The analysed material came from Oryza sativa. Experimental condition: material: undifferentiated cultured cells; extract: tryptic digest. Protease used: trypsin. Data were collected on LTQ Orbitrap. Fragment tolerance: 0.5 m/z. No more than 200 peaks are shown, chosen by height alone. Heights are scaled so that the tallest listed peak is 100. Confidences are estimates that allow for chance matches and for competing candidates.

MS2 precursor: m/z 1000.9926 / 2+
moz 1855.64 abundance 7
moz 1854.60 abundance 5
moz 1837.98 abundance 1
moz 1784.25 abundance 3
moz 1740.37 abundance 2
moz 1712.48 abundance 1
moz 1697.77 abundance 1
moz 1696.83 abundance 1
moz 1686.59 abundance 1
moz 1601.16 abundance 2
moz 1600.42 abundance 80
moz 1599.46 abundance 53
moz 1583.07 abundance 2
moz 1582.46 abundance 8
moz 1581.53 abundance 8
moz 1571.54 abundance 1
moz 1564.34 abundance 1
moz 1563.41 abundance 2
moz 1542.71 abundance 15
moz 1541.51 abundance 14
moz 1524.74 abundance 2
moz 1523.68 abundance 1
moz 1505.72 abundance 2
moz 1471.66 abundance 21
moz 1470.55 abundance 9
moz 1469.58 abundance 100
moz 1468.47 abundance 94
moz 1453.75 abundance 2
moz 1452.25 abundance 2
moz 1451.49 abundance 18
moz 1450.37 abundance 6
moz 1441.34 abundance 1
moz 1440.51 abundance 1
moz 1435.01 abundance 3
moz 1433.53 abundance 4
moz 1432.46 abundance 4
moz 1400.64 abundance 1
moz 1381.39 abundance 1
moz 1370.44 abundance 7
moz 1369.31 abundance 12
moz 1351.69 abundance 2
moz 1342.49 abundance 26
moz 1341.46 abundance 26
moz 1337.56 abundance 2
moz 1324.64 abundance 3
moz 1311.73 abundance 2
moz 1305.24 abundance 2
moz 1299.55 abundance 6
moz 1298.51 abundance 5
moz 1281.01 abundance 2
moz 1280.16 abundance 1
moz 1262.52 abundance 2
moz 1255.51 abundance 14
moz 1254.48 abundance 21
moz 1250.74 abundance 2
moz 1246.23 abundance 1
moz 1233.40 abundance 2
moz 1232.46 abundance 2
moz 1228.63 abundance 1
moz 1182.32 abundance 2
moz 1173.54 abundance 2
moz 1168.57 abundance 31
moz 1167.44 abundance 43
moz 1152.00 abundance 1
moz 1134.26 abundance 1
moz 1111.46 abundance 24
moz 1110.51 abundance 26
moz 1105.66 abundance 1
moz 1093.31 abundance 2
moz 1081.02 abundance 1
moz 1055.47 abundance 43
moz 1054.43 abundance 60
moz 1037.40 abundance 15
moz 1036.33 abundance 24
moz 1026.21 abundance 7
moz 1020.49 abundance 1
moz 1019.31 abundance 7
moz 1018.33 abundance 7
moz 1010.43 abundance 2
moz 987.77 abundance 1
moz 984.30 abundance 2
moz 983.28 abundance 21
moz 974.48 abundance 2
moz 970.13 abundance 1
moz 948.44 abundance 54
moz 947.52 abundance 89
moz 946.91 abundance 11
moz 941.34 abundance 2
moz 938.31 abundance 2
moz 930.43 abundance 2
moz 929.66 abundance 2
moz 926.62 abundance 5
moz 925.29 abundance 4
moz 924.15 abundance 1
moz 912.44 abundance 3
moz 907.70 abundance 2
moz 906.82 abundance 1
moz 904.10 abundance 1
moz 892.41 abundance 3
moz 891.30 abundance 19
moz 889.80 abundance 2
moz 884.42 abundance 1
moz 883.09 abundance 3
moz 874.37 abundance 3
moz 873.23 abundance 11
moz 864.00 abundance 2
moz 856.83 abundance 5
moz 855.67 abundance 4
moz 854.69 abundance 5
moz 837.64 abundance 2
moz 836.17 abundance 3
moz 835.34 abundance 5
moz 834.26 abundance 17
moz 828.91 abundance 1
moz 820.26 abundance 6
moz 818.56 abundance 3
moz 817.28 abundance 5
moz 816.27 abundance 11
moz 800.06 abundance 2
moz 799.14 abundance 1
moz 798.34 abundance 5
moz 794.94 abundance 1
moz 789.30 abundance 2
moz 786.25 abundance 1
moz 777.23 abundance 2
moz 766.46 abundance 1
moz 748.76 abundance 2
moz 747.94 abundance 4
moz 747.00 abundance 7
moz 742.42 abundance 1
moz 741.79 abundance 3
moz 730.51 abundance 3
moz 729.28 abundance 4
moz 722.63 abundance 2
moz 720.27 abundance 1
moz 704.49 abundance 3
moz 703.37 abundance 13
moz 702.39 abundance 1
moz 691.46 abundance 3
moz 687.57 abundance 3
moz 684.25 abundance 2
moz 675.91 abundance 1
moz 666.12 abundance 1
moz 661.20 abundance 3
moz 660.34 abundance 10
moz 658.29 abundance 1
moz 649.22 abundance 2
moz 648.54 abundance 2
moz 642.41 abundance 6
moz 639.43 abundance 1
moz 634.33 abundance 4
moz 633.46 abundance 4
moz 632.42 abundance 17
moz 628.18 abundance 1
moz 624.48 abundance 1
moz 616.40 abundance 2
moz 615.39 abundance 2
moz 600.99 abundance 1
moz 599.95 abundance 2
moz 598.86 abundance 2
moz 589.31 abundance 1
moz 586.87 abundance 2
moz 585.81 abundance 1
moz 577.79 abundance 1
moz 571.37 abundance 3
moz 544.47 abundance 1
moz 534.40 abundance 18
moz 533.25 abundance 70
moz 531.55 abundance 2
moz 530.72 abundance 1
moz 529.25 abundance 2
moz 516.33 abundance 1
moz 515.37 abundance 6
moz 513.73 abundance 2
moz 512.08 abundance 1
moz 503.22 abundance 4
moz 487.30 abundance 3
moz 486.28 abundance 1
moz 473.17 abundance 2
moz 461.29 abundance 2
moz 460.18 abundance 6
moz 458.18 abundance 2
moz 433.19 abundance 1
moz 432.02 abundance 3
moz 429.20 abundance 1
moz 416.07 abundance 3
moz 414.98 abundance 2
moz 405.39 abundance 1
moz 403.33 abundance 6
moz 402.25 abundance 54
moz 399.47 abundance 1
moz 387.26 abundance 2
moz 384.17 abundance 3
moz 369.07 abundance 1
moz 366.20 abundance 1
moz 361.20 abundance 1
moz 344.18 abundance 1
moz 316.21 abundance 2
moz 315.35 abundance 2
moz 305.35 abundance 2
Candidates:
  AFAGIAESSGYPFAVMPSAK [0.99]
Modified residues: none
Elemental formula: C92H137N21O27S
Precursor error: -0.4 ppm
Explained intensity: 69%
Order taken from the database: A1-I5, A6-E7, P12-F13, P17-A19
Assigned peaks:
y_4-H2O	384.17
y_4	402.25
y_4 iso1	403.33
a_5	432.02
b_5	460.18
b_5 iso1	461.29
a_6	503.22
y_5	533.25
y_5 iso1	534.40
y_6	632.42
y_6 iso1	633.46
b_7-H2O	642.41
b_7	660.34
b_7 iso1	661.20
y_7	703.37
y_7 iso1	704.49
b_8-H2O	729.28
b_9-H2O	816.27
b_9-H2O iso1	817.28
b_9	834.26
b_9 iso1	835.34
b_10-H2O	873.23
b_10-H2O iso1	874.37
b_10	891.30
b_10 iso1	892.41
y_9	947.52
y_9 iso1	948.44
b_11-H2O	1036.33
b_11-H2O iso1	1037.40
b_11	1054.43
b_11 iso1	1055.47
y_10	1110.51
y_11	1167.44
y_11 iso1	1168.57
y_12	1254.48
y_12 iso1	1255.51
b_13	1298.51
y_13	1341.46
y_13 iso1	1342.49
b_14	1369.31
b_14 iso1	1370.44
b_15	1468.47
b_15 iso1	1469.58
y_15	1541.51
y_15 iso1	1542.71
b_16-H2O	1581.53
b_16-H2O iso1	1582.46
b_16	1599.46
b_19	1854.60
b_19 iso1	1855.64